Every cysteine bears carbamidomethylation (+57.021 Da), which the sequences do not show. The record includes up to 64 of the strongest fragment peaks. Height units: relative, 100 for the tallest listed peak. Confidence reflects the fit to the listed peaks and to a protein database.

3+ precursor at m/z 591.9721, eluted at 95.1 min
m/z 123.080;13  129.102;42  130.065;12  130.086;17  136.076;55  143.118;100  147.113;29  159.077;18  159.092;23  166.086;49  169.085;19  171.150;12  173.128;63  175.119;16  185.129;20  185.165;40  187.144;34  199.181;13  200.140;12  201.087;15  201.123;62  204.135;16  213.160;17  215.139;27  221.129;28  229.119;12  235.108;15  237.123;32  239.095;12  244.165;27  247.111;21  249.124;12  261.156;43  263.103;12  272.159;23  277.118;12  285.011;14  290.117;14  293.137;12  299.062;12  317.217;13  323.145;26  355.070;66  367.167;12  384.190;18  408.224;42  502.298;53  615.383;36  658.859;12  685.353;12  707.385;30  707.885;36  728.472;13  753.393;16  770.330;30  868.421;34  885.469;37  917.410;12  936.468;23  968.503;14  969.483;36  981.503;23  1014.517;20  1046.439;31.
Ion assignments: 129.10: y1-H2O | 130.09: y1-NH3 | 147.11: y1 | 204.14: y2 | 317.22: y3 | 502.30: y5 | 615.38: y6 | 728.47: y7 | 770.33: b7 | 917.41: b8 | 1046.44: b9
Possible identities:
1) [Acetyl]-SHSTLSDFEILGQIGK (99%)
Modifications: acetylation on the N-terminus
Elemental formula: C78H124N20O27
Theoretical neutral mass: 1772.8945 Da
Error: -0.0 ppm
Bond coverage: 8 of 15
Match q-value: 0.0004
Protein match: non-specific serine/threonine protein kinase (GL50803_0017069, A8B882)
Neutral mass: 1772.894 Da
Order not fixed by the main ion series: S1-D7, G12-Q13

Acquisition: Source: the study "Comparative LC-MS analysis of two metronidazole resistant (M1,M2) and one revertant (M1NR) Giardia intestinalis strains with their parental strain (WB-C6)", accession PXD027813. The biological material was derived from Giardia lamblia ATCC 50803. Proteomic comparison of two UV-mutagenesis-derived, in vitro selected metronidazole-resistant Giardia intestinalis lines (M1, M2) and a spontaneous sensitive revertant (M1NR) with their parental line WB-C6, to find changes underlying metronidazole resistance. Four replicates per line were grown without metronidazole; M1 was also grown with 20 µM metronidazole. Conditions of this sample: material: trophozoite cells; medium: TYI-S-33; strain: WB-C6; genotype: parental, metronidazole sensitive. The proteins had been digested by trypsin. Recorded with HCD fragmentation (instrument: Q Exactive Plus).